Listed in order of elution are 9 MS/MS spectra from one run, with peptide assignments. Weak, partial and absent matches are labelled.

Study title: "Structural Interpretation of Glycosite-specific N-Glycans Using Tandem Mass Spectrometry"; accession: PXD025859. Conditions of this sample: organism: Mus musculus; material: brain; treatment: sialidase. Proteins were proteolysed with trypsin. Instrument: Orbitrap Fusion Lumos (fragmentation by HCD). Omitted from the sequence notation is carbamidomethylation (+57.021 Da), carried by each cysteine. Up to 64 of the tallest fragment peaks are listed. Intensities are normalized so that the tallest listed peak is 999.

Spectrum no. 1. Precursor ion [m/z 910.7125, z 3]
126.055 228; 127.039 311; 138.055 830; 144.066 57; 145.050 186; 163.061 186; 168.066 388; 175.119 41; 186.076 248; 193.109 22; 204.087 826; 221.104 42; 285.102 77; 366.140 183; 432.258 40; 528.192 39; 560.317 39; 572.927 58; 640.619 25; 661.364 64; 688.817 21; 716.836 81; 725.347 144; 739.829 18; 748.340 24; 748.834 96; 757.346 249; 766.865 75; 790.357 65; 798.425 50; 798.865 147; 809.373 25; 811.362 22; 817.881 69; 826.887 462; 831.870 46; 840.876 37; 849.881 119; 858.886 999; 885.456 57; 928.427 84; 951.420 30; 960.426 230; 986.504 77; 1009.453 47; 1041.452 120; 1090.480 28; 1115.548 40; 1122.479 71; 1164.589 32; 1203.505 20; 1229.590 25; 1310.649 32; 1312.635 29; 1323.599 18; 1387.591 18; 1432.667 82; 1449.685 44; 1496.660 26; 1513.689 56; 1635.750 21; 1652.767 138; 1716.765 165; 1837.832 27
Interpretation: HM(+15.99)N(+1216.42)ETSHTQGSLR
Confidence in the match: fairly confident
Not ruled out: -
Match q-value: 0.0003
Interpreted peaks: ox HexNAc fragment 138.055, ox HexNAc fragment 144.066, ox HexNAc-2H2O 168.066, y1 175.119, ox HexNAc-H2O 186.076, ox HexNAc 204.087, b2-CH4SO 221.104, b2 285.102, ox HexHexNAc 366.140, y4 432.258, ox Hex2HexNAc 528.192, y5 560.317, Y1+++ 572.927, Y2+++ 640.619, y6 661.364, y12++ 688.817, Y0++ 757.346, y7 798.425, Y1++ 858.886, y8 885.456, Y2++ 960.426, y9 986.504, Y3++ 1041.452, y10 1115.548, Y4++ 1122.479, Y5++ 1203.505, y11 1229.590, y12-CH4SO 1312.635, Y0 1513.689, Y1 1716.765

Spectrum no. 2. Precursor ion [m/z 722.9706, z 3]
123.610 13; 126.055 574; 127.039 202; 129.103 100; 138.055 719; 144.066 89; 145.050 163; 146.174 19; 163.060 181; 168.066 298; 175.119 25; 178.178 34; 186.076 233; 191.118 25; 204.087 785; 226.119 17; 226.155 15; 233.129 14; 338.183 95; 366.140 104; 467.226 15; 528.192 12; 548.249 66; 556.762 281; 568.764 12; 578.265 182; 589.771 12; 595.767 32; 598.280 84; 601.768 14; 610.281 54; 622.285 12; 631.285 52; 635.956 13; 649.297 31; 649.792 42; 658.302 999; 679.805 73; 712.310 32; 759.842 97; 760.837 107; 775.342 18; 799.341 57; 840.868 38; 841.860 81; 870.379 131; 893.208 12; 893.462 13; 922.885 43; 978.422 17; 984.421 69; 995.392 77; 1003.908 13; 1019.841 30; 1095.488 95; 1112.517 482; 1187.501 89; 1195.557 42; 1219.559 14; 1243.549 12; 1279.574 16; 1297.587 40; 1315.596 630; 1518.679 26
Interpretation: KN(+1054.37)ASNMEYR
Confidence in the match: fairly confident
Not ruled out: -
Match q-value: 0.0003
Interpreted peaks: ox HexNAc fragment 138.055, ox HexNAc fragment 144.066, ox HexNAc-2H2O 168.066, y1 175.119, ox HexNAc-H2O 186.076, ox HexNAc 204.087, b2-NH3 226.119, y2 338.183, ox HexHexNAc 366.140, y3 467.226, ox Hex2HexNAc 528.192, Y0++ 556.762, Y1++ 658.302, y5 712.310, Y2++ 759.842, b7 775.342, y6 799.341, Y3++ 840.868, y7 870.379, y8 984.421, Y0 1112.517, Y1 1315.596, Y2 1518.679

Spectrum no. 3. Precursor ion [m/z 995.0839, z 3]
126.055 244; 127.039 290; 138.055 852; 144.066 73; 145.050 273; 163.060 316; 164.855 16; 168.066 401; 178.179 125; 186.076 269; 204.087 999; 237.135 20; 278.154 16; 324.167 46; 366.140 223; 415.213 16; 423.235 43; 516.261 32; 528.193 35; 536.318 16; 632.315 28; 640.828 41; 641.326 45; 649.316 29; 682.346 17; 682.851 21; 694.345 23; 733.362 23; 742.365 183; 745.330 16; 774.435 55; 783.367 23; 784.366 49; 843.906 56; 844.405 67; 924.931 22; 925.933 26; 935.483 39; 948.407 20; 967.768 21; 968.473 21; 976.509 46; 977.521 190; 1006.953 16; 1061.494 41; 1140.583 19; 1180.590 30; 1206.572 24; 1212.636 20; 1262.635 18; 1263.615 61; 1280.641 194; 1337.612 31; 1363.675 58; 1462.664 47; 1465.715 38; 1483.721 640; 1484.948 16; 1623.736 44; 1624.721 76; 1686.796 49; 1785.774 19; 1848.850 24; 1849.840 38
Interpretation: VSHVLN(+1702.58)DTHMK
Confidence in the match: fairly confident
Not ruled out: -
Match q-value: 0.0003
Interpreted peaks: ox HexNAc fragment 138.055, ox HexNAc fragment 144.066, ox HexNAc-2H2O 168.066, ox HexNAc-H2O 186.076, ox HexNAc 204.087, HV internal 237.135, y2 278.154, b3 324.167, ox HexHexNAc 366.140, y3 415.213, b4 423.235, y4 516.261, ox Hex2HexNAc 528.193, b5 536.318, Y0++ 640.828, Y0++ iso1 641.326, Y1++ 742.365, y6 745.330, Y2++ 843.906, Y2++ iso1 844.405, Y3++ 924.931, Y0 1280.641, Y1 1483.721, Y2 1686.796, Y3 1848.850, Y3 iso1 1849.840

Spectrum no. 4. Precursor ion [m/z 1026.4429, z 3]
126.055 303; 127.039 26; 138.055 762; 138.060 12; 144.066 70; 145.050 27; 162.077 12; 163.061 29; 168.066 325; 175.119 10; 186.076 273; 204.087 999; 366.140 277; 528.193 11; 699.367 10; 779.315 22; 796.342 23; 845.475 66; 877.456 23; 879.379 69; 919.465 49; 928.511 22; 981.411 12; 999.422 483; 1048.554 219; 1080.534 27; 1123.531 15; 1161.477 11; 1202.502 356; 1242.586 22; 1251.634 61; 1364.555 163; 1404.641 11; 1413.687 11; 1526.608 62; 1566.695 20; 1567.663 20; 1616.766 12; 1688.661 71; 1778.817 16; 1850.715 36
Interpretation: no confident match

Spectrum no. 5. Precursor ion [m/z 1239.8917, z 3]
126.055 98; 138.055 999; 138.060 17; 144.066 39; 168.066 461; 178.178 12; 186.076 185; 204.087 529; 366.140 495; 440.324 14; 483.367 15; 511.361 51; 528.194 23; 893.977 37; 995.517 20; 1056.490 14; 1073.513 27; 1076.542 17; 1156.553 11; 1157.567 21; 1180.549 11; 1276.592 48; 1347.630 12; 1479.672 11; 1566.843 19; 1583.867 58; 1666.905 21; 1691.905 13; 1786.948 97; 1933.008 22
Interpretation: unidentified

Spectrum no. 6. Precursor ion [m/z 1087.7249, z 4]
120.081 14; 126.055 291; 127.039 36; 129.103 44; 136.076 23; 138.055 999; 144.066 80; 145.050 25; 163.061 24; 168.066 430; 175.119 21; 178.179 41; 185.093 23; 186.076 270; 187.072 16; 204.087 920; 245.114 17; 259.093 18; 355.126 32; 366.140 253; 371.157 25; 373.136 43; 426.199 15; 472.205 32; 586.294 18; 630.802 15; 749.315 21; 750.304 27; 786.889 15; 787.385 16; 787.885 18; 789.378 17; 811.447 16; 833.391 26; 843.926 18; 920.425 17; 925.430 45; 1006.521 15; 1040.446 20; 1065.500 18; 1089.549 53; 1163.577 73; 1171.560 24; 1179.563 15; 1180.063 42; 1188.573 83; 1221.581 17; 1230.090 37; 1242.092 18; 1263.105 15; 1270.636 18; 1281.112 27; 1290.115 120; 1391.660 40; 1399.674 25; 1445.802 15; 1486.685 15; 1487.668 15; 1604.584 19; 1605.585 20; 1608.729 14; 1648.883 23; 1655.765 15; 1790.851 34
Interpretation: HNFRPGTDFVVEYIDSNHTK carrying about 1972 Da of N-glycan of unsettled composition
Confidence in the match: fairly confident
Not ruled out: -
Interpreted peaks: imm. F 120.081, y1-H2O 129.103, imm. Y 136.076, ox HexNAc fragment 138.055, ox HexNAc fragment 144.066, ox HexNAc-2H2O 168.066, ox HexNAc-H2O 186.076, ox HexNAc 204.087, ox HexHexNAc 366.140, PGTD internal 371.157, y5 586.294, b8 925.430, b10 1171.560, b11 1270.636, Y1++ 1290.115, Y2++ 1391.660, b12 1399.674, b15 1790.851

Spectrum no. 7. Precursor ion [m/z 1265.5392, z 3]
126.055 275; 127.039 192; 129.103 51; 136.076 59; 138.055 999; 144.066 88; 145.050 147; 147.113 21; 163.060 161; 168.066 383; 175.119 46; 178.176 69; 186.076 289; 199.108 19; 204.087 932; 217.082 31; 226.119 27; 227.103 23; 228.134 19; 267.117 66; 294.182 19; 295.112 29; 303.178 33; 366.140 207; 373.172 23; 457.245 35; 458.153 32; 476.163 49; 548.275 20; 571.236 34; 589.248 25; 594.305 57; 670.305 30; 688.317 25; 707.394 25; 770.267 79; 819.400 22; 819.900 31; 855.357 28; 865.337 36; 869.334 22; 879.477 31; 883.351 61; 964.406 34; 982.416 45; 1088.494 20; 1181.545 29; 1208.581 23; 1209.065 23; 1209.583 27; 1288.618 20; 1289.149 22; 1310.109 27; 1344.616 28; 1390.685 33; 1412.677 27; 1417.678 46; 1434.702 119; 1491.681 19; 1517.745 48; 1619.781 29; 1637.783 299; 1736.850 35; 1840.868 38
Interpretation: no confident match

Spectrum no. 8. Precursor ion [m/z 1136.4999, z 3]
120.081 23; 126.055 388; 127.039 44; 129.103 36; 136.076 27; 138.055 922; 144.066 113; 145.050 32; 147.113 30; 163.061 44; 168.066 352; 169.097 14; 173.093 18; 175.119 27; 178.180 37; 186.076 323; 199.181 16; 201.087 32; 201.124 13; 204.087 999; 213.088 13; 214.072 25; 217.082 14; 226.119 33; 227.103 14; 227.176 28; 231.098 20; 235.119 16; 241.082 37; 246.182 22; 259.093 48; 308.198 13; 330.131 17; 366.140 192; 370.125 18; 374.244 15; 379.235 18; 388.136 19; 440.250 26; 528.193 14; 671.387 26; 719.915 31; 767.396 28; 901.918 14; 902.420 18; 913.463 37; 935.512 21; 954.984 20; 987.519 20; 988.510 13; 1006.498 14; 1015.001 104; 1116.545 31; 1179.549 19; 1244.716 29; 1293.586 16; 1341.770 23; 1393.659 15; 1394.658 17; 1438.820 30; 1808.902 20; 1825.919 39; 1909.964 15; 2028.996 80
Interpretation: LLFFDNYEHN(+1581.56)TSVVK
Confidence in the match: fairly confident
Not ruled out: -
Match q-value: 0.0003
Interpreted peaks: imm. F 120.081, y1-H2O 129.103, imm. Y 136.076, ox HexNAc fragment 138.055, ox HexNAc fragment 144.066, y1 147.113, ox HexNAc-2H2O 168.066, ox HexNAc-H2O 186.076, a2 199.181, ox HexNAc 204.087, b2 227.176, y2 246.182, ox HexHexNAc 366.140, b3 374.244, ox Hex2HexNAc 528.193, Y1++ 1015.001, Y2++ 1116.545, b9 1179.549, b10 1293.586, Y0 1825.919, Y1 2028.996

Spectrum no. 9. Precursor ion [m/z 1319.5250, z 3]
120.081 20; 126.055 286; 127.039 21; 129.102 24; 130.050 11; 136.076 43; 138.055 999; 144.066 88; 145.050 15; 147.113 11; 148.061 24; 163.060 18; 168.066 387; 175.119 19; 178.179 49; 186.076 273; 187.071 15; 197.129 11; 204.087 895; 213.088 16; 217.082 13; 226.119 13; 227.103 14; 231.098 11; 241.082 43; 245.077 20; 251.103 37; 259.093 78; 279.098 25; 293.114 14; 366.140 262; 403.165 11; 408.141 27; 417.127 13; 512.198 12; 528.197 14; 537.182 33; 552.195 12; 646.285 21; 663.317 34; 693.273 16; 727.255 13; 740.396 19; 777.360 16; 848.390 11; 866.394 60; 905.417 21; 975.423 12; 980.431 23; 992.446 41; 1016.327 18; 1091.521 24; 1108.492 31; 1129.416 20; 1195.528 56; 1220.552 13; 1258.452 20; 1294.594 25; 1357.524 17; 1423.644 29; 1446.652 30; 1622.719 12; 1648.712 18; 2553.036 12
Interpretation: VSGANPMSSN(+2864.04)K at M+1
Confidence in the match: fairly confident
Not ruled out: -
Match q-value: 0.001
Interpreted peaks: y1-H2O 129.102, ox HexNAc fragment 138.055, ox HexNAc fragment 144.066, y1 147.113, ox HexNAc-2H2O 168.066, ox HexNAc-H2O 186.076, ox HexNAc 204.087, b3-H2O 226.119, ox HexHexNAc 366.140, PMSS internal 403.165, ox HexHexNAcFuc 512.198, ox Hex2HexNAc 528.197, y6-NH3 646.285, y6 663.317, y7 777.360, y8 848.390, y9 905.417, y10-NH3 975.423, y10 992.446, Y0 1091.521, Y1 1294.594